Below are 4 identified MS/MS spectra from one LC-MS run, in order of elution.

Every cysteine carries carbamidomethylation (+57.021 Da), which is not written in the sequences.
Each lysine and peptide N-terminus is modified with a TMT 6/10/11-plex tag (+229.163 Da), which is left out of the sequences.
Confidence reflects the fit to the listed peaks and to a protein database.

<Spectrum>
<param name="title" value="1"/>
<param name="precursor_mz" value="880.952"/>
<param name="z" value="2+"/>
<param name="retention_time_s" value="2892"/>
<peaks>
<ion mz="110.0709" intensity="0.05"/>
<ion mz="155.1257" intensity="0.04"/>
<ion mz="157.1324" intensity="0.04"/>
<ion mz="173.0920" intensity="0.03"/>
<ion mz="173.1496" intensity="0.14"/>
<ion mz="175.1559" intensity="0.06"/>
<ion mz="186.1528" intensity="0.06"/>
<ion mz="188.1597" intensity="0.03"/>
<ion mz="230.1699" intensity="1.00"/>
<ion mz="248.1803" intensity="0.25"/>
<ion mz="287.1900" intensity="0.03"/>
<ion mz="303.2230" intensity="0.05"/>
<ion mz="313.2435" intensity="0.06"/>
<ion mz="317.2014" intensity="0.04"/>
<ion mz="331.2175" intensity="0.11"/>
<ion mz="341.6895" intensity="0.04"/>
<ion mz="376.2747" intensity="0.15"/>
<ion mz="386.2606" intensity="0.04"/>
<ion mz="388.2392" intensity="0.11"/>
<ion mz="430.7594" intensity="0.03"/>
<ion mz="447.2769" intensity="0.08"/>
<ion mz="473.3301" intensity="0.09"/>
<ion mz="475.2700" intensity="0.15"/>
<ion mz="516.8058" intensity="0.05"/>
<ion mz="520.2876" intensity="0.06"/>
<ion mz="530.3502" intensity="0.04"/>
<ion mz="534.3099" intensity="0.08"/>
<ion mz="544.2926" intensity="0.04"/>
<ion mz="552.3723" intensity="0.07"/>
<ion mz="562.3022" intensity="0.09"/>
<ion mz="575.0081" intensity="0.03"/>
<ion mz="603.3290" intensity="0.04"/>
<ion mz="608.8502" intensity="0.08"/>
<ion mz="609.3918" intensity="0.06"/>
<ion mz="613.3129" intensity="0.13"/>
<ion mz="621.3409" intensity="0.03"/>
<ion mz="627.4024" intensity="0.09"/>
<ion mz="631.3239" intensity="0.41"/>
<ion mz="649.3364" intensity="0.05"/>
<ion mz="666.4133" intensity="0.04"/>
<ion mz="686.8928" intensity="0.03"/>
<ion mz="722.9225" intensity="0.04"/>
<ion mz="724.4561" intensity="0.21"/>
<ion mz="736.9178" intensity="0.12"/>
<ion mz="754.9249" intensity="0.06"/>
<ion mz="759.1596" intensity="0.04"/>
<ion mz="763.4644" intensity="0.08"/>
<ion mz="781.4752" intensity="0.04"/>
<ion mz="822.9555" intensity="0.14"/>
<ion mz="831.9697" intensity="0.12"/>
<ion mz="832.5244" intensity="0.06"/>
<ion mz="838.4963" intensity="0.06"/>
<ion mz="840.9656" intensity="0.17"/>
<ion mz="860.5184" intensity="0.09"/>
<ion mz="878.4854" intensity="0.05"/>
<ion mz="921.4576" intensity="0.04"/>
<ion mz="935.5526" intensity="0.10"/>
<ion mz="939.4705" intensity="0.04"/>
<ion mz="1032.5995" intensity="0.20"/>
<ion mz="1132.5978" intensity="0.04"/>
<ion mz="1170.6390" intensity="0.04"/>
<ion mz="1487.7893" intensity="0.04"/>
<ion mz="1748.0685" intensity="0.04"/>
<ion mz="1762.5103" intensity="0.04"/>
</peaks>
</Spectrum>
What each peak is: [(173.0920, "y2"), (530.3502, "y3"), (627.4024, "y4"), (724.4561, "y5"), (781.4752, "y6"), (838.4963, "y7"), (935.5526, "y8"), (1032.5995, "y9"), (516.8058, "y9++"), (331.2175, "b1"), (388.2392, "b2"), (475.2700, "b3"), (562.3022, "b4"), (609.3918, "y4-H2O"), (544.2926, "b4-H2O"), (631.3239, "b5-H3PO4"), (939.4705, "b9-H3PO4"), (303.2230, "a1"), (447.2769, "a3"), (534.3099, "a4"), (831.9697, "p-H3PO4++"), (552.3723, "int(PPK)"), (763.4644, "int(PGGPPK)"), (230.1699, "whole tag")]
Peptide call: TGSSS[Phospho]PPGGPPKPG [high, 98%]
Specificity: one end was not made by the enzyme

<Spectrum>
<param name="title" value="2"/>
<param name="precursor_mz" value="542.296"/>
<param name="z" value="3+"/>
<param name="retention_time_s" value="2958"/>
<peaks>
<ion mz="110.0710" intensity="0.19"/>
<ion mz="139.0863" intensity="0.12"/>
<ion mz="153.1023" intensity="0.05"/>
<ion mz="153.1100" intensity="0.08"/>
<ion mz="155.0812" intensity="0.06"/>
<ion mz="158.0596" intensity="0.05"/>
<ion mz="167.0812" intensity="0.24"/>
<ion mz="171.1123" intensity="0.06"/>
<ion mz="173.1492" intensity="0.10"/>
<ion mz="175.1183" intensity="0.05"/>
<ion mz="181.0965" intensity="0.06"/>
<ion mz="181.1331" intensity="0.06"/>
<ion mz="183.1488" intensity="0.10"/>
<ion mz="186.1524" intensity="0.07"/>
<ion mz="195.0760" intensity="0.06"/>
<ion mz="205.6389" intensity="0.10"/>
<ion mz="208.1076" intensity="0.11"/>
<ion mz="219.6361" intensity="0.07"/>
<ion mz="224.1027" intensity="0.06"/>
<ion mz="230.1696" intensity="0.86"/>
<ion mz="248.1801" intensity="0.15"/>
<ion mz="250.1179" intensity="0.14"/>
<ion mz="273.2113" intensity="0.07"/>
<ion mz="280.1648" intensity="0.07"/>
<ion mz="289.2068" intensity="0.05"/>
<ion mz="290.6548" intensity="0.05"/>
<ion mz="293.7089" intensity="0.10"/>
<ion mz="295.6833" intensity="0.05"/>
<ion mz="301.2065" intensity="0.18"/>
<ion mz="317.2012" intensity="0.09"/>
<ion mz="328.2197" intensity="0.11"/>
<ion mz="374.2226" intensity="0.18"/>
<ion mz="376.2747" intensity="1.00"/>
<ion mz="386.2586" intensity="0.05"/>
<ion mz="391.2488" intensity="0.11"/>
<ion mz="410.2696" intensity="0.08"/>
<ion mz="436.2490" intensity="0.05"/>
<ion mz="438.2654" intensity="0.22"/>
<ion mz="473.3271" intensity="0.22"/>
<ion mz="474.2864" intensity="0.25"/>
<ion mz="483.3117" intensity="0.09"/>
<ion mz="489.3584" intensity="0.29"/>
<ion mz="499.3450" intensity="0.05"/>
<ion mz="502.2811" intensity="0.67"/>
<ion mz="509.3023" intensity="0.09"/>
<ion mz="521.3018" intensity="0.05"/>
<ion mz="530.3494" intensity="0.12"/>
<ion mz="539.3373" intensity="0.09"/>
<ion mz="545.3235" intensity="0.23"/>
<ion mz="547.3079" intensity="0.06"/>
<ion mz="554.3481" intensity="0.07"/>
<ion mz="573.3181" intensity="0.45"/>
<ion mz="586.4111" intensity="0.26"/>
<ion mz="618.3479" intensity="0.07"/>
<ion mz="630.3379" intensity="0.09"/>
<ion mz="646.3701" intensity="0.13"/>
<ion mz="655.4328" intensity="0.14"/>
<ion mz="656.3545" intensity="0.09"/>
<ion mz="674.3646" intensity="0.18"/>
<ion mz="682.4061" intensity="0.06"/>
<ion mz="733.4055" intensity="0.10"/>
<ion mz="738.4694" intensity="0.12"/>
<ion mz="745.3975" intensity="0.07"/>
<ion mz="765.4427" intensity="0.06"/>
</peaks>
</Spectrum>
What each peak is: [(376.2747, "y1"), (489.3584, "y2"), (586.4111, "y3"), (293.7089, "y3++"), (317.2012, "b1"), (374.2226, "b2"), (502.2811, "b3"), (573.3181, "b4"), (674.3646, "b5"), (655.4328, "y4-H3PO4"), (328.2197, "y4-H3PO4++"), (656.3545, "b5-H2O"), (289.2068, "a1"), (474.2864, "a3"), (545.3235, "a4"), (646.3701, "a5"), (230.1696, "whole tag")]
Peptide call: SGQATPTS[Phospho]PIK [high, 98%]
Specificity: one end was not made by the enzyme

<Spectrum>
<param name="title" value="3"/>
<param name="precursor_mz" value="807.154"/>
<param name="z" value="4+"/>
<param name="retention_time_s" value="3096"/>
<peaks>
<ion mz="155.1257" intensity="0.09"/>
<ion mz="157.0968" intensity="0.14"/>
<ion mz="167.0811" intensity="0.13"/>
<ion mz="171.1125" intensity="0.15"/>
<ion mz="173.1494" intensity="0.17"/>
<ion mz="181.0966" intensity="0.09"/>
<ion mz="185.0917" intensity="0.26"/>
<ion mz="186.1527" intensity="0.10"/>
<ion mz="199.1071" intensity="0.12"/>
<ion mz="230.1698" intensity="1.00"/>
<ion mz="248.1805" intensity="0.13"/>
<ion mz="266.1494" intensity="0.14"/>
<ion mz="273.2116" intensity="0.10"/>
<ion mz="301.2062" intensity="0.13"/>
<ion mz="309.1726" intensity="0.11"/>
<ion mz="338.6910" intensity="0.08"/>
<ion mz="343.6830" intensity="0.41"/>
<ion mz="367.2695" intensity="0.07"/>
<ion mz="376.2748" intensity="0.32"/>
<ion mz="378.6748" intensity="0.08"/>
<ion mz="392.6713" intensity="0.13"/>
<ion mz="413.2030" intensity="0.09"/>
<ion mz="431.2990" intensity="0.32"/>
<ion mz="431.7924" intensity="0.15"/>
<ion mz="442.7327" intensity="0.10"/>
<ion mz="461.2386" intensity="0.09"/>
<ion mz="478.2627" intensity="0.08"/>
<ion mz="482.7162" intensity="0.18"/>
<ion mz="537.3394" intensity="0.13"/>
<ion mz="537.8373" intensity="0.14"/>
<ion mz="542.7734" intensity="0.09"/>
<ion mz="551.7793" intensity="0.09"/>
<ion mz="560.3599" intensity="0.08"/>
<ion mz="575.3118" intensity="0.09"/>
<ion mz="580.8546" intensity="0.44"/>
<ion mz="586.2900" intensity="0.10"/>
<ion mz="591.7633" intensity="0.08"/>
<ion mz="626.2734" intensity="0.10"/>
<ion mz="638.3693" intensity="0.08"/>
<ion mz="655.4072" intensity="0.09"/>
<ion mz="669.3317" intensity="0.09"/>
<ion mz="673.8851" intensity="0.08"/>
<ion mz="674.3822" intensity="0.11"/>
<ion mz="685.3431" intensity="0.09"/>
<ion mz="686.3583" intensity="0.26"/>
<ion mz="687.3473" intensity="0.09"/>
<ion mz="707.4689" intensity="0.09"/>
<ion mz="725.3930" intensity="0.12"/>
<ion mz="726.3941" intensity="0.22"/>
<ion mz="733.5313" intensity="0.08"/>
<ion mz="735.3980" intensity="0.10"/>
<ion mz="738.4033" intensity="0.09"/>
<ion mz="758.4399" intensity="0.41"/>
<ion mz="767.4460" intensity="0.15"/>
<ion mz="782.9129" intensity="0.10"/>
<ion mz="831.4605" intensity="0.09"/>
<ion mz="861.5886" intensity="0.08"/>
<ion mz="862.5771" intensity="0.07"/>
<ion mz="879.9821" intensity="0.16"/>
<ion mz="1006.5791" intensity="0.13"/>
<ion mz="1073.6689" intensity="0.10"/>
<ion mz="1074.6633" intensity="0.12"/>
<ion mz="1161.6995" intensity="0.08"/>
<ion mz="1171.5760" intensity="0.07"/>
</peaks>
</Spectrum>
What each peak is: [(376.2748, "y1"), (733.5313, "y2"), (367.2695, "y2++"), (861.5886, "y3"), (431.2990, "y3++"), (1073.6689, "y5"), (537.3394, "y5++"), (580.8546, "y6++"), (638.3693, "y7++"), (673.8851, "y8++"), (738.4033, "y9++"), (831.4605, "y11++"), (879.9821, "y12++"), (301.2062, "b1"), (461.2386, "b2"), (309.1726, "b3++"), (392.6713, "b4++"), (591.7633, "b8++"), (686.3583, "b4-H3PO4"), (343.6830, "b4-H3PO4++"), (442.7327, "b6-H3PO4++"), (482.7162, "b6-H2O++"), (542.7734, "b8-H3PO4++"), (1171.5760, "b9-H3PO4"), (586.2900, "b9-H3PO4++"), (626.2734, "b9-H2O++"), (685.3431, "b11-H3PO4++"), (273.2116, "a1"), (157.0968, "int(SP-CO)"), (167.0811, "int(SP-H2O)"), (171.1125, "int(PT-CO)"), (181.0966, "int(PT-H2O)"), (185.0917, "int(SP)"), (199.1071, "int(PT)"), (413.2030, "int(PSVE)"), (230.1698, "whole tag"), (537.8373, "y5++ isotope"), (674.3822, "y8++ isotope"), (1074.6633, "y5 isotope")]
Peptide call: ACRS[Phospho]PTAQ[Deamidated]SPTPSVEADSPDQKK [fairly high, 90%]

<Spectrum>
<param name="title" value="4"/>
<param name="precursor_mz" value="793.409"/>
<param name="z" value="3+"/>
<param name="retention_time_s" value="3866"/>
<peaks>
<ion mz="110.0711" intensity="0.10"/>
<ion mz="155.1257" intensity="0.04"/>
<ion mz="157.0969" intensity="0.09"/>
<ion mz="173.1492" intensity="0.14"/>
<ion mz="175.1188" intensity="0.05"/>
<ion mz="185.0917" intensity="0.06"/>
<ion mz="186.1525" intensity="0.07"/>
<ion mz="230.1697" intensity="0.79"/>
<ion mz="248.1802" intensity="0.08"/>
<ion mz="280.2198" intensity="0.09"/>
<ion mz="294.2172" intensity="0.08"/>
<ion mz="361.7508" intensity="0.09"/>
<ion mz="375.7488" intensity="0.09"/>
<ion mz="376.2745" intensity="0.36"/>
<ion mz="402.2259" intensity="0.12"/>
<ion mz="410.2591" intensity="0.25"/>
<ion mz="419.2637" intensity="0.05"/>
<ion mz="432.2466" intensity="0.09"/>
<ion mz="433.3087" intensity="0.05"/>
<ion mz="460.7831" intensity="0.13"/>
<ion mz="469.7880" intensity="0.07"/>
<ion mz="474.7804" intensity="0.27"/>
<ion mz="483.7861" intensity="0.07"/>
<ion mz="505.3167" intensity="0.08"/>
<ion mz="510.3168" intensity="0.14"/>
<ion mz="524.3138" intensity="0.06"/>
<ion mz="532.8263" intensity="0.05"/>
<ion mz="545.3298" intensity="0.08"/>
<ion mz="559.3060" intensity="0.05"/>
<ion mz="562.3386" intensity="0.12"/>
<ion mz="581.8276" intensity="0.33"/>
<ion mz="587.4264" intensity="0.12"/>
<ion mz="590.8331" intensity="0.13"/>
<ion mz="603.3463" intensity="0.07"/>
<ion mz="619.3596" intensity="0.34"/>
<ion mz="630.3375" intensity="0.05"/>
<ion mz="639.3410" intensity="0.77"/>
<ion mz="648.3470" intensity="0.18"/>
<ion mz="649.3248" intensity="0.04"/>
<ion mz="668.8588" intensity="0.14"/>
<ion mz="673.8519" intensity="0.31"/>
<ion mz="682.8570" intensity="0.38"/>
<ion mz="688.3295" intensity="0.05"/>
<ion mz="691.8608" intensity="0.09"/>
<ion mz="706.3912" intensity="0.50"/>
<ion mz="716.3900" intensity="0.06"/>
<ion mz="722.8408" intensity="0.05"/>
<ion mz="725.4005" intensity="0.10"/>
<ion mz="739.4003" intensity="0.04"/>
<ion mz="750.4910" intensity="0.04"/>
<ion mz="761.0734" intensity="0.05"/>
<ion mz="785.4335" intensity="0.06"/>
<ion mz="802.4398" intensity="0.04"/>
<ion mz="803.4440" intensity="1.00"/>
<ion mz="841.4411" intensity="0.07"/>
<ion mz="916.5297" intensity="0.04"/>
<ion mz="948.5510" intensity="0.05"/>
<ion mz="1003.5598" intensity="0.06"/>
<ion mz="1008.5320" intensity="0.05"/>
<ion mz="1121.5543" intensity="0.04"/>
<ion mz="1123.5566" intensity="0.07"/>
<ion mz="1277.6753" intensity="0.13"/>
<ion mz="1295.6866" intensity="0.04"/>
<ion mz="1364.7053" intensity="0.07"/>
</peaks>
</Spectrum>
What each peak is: [(376.2745, "y1"), (505.3167, "y2"), (562.3386, "y3"), (619.3596, "y4"), (706.3912, "y5"), (803.4440, "y6"), (402.2259, "y6++"), (916.5297, "y7"), (1003.5598, "y8"), (587.4264, "b1"), (294.2172, "b1++"), (750.4910, "b2"), (375.7488, "b2++"), (688.3295, "b7++"), (785.4335, "y6-H2O"), (410.2591, "b3-H3PO4++"), (948.5510, "b4-H3PO4"), (474.7804, "b4-H3PO4++"), (524.3138, "b5-H3PO4++"), (581.8276, "b6-H3PO4++"), (1277.6753, "b7-H3PO4"), (639.3410, "b7-H3PO4++"), (1364.7053, "b8-H3PO4"), (682.8570, "b8-H3PO4++"), (722.8408, "b8-H2O++"), (739.4003, "b9-H3PO4++"), (157.0969, "int(PS-CO)"), (185.0917, "int(PS)"), (230.1697, "whole tag")]
Peptide call: KYS[Phospho]EVDDSLPSGGEK [high, 99%]

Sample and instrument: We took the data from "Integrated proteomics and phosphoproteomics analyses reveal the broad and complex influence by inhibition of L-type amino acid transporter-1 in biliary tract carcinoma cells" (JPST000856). Origin (species): Homo sapiens. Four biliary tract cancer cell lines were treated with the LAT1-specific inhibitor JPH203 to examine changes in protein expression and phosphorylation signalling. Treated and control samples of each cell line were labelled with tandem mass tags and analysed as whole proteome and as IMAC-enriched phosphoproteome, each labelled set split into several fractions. Digestion was done with trypsin. Instrument | Q Exactive.